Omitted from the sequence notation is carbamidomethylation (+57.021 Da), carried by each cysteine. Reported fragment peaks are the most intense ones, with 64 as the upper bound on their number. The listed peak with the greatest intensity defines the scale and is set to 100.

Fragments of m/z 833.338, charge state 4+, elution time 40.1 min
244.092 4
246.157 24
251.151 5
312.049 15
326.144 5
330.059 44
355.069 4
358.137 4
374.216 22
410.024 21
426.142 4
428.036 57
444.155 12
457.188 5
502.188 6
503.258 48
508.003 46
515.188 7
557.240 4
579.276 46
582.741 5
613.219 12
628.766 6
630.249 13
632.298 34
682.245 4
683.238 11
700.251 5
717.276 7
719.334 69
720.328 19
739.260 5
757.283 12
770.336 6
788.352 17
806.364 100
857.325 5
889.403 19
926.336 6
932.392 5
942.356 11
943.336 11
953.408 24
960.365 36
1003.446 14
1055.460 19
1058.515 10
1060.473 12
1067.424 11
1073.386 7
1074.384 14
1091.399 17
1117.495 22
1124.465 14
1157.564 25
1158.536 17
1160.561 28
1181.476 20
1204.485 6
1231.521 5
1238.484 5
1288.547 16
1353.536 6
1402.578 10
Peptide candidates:
  NASNDQSGEGMLGAGTGMDANGNGGNM[Oxidation]SSEEQAR - highly likely
Modified residues: oxidation on M27
Formula: C124H200N44O58S3
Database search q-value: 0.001
From protein: Peptidoglycan-associated lipoprotein (pal, W9BFA7)
Protein's organism: Klebsiella pneumoniae
Neutral mass: 3329.323 Da
Labelled peaks: 246.157 -> y2 +AR, 374.216 -> y3 +Q, 503.258 -> y4 +E, 632.298 -> y5 +E, 719.334 -> y6 +S, 806.364 -> y7 +S, 953.408 -> y8 +M[Oxidation], 1067.424 -> y9 +N, 1124.465 -> y10 +G, 1181.476 -> y11 +G, 502.188 -> b5, 630.249 -> b6 +Q, 717.276 -> b7 +S, 960.365 -> b10 +GEG, 1091.399 -> b11 +M, 1204.485 -> b12 +L, 788.352 -> y7-H2O, 889.403 -> y8-CH4SO, 1003.446 -> y9-CH4SO, 1117.495 -> y11-CH4SO, 582.741 -> y11-NH3 2+, 1288.547 -> y13-CH4SO, 613.219 -> b6-NH3, 700.251 -> b7-NH3, 757.283 -> b8-NH3, 942.356 -> b10-H2O, 943.336 -> b10-NH3, 1073.386 -> b11-H2O, 1074.384 -> b11-NH3, 244.092 -> int(DQ), 358.137 -> int(NDQ)

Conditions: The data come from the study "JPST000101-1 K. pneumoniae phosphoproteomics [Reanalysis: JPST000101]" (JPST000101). Source organism: Klebsiella pneumoniae. The sample: extract: phosphopeptide enrichment. The protein sample was treated with trypsin for digestion. Acquisition was done on TripleTOF 5600.